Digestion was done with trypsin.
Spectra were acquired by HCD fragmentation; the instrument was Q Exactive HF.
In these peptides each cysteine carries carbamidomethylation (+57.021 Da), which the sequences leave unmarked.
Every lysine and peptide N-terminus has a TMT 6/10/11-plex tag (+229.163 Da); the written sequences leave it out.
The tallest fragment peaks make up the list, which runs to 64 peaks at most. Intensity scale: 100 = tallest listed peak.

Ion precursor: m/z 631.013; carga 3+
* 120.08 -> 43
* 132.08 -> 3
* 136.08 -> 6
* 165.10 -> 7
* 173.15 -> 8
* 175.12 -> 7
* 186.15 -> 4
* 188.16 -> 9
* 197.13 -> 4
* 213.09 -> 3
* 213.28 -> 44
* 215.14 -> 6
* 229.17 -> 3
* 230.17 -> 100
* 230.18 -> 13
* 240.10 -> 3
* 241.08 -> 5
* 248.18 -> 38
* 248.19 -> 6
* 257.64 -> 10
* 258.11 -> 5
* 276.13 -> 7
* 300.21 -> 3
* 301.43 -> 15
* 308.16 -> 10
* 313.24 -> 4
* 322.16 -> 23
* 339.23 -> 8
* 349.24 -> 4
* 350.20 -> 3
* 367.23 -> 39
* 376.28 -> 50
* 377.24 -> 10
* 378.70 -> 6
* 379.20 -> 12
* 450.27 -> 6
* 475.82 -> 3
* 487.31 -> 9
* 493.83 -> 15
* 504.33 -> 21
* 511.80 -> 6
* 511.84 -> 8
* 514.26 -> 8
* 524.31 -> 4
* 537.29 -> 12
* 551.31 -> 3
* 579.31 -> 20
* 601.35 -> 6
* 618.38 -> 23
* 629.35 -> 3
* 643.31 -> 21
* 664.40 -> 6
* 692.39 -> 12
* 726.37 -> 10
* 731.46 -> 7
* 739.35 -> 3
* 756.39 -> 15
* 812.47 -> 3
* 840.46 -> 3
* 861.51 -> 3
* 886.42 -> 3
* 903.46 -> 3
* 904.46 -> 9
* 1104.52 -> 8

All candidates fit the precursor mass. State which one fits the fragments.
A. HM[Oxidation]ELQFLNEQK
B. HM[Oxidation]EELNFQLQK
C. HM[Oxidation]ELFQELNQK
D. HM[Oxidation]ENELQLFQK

Choose C, HM[Oxidation]ELFQELNQK. b and y ion matches: 9 for A, 7 for B, 12 for C and 7 for D.

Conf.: secure, 99%
Fragment matches:
whole tag 230.17
y1+ 376.28
imm F 120.08
b1+ 367.23
b3++ 322.16
y3+ 618.38
b3+ 643.31
y2+ 504.33
b3-CH4SO+ 579.31
b4+ 756.39
b4-CH4SO+ 692.39
b2++ 257.64
y2-NH3+ 487.31
a1+ 339.23
b2+ 514.26
y4+ 731.46
y3-NH3+ 601.35
b4++ 378.70
b2-CH4SO+ 450.27
b5+ 903.46